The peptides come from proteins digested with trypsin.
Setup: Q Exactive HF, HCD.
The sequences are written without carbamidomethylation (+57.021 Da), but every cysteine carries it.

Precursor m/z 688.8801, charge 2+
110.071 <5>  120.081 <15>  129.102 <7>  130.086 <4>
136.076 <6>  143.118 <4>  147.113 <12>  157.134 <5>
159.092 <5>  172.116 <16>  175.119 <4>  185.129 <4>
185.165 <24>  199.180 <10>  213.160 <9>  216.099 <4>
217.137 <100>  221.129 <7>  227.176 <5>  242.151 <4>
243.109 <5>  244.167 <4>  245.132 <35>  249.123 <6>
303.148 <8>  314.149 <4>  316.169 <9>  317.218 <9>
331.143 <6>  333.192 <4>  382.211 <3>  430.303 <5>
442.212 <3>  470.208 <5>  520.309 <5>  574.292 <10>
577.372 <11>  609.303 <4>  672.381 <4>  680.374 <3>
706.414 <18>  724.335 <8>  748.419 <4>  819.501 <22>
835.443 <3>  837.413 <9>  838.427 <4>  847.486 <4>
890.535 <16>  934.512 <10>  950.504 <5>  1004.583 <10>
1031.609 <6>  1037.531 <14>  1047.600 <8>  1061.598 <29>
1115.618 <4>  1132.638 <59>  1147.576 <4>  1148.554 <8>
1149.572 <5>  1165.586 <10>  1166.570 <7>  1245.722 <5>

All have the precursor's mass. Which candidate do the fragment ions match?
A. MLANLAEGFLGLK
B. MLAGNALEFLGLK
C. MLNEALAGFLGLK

Option B, MLAGNALEFLGLK. b and y ions that find a matching peak: 9 for A, 13 for B and 7 for C.

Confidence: good, 90%
Fragment annotation:
120.081 → immonium F
129.102 → y(1)-H2O
130.086 → y(1)-NH3
147.113 → y(1)
157.134 → internal LA-CO
185.129 → internal LA
217.137 → a(2)
242.151 → internal LAG
243.109 → internal AGN
245.132 → b(2)
314.149 → internal AGNA
316.169 → b(3)
317.218 → y(3)
430.303 → y(4)
470.208 → b(5)-NH3
577.372 → y(5)
680.374 → precursor-NH3^2
706.414 → y(6)
819.501 → y(7)
890.535 → y(8)
1004.583 → y(9)
1061.598 → y(10)
1115.618 → y(11)-NH3
1132.638 → y(11)
1245.722 → y(12)